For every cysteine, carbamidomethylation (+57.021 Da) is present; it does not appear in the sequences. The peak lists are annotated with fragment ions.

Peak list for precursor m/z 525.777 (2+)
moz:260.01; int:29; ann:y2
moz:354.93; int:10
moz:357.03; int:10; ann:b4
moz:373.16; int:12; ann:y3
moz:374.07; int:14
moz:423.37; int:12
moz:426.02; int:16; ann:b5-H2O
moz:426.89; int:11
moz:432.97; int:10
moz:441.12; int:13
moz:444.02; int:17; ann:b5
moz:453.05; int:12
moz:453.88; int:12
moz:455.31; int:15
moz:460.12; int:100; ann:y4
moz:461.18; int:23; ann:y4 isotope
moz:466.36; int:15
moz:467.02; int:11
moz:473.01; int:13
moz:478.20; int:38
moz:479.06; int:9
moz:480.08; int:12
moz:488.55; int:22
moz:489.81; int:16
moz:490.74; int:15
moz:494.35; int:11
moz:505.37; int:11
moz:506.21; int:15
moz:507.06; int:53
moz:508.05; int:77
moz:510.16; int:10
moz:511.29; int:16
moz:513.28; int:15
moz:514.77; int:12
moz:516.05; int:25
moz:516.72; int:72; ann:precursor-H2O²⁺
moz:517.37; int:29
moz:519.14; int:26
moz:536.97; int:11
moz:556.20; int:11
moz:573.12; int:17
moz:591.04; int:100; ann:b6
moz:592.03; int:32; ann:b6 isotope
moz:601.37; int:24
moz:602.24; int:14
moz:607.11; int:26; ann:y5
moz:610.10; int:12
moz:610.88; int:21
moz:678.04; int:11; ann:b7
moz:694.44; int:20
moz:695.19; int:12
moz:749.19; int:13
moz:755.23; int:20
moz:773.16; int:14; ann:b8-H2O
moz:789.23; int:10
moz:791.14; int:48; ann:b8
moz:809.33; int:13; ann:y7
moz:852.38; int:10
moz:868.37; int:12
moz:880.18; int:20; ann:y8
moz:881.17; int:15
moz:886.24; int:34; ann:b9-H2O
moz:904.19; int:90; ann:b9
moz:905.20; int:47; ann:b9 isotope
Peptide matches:
1. AVADSFSILQ | almost certain, 99%
PTMs: none
Theoretical neutral mass: 1049.5393 Da
Bond coverage: 8 of 9
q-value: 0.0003
From protein: PsbP C-terminal domain-containing protein (KP509_07G044500, A0A8T2UBU5)
Location: 222-231
Precursor neutral mass: 1049.539 Da

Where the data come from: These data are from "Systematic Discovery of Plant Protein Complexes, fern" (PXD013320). The sample was obtained from Ceratopteris richardii. The sample: run type: fraction series; material: frond extract; extract: native extract, size exclusion chromatography. Protease used: trypsin. Source instrument: Orbitrap Fusion. Fragment tolerance: 0.5 m/z.